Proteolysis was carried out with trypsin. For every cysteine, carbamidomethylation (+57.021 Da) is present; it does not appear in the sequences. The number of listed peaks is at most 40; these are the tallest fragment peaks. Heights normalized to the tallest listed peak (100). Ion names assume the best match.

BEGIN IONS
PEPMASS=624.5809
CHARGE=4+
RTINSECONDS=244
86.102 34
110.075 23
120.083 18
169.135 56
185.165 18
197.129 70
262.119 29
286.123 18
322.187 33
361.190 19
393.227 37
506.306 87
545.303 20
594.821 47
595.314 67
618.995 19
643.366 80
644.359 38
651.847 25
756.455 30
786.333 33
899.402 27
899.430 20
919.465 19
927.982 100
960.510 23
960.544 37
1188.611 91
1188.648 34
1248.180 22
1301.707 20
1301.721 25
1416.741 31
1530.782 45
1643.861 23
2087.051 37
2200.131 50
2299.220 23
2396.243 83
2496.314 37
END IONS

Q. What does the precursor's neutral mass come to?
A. With 1.00728 as the proton mass, (m/z − 1.00728) × 4 = 2494.294 Da.

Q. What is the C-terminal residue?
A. Arginine [R].

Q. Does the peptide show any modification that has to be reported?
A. No, none to report.

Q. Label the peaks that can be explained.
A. y4 (506.306), y20 (2396.243), y5 (643.366), b2 (197.129), a2 (169.135), y18 (2200.131), y10++ (594.821), y17 (2087.051), y3 (393.227), y8 (960.544), y10 (1188.648), y2 (322.187), y6 (756.455), y11 (1301.721), y19 (2299.220), int PMG (286.123), Imm-F (120.083)

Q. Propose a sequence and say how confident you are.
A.
* VPVIYEENHLLPMGFIHLAFR [firm, 99%]

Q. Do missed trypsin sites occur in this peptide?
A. It has none.

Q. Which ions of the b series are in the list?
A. b2.

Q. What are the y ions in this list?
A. y2, y3, y4, y5, y6, y8, y10, y11, y17, y18, y19 and y20.